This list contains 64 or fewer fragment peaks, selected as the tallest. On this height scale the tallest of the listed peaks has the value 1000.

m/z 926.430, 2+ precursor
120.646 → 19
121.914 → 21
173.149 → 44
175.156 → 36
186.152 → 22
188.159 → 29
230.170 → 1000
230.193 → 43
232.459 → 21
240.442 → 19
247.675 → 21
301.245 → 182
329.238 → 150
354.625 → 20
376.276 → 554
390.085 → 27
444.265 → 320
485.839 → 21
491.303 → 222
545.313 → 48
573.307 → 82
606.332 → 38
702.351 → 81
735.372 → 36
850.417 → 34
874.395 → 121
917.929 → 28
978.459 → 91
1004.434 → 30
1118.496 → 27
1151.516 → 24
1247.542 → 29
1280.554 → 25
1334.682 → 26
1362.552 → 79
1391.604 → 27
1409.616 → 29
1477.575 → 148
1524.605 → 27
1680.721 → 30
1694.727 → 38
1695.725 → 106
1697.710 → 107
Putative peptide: [+229.1629]-VDEEGDENEDDK[+229.1629]
Match probability: 99%
Elemental formula: C69[13C]8H120N16[15N]2O34 | Calculated mass: 1850.8423 Da | Bond coverage: 9 of 11 | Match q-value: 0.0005 | From protein: Polycomb group RING finger protein 5 (PCGF5, Q86SE9) | Position in protein: 119-130 | Organism: Homo sapiens | Residues the ladder does not order: G5-D6, E7-N8
Interpreted peaks: 376.276: y1+, 491.303: y2+, 606.332: y3+, 735.372: y4+, 978.459: y6+, 329.238: b1+, 444.265: b2+, 573.307: b3+, 702.351: b4+, 874.395: b6+, 301.245: a1+, 545.313: a3+, 230.170: intact tag

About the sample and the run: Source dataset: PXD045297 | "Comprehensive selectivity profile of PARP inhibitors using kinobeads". The material is from Homo sapiens. Experimental condition: material: lysate mix of HEK293, K-562, HepG2 cells and placenta; method: kinobeads pull-down, TMT labelled. The enzyme used for digestion was trypsin.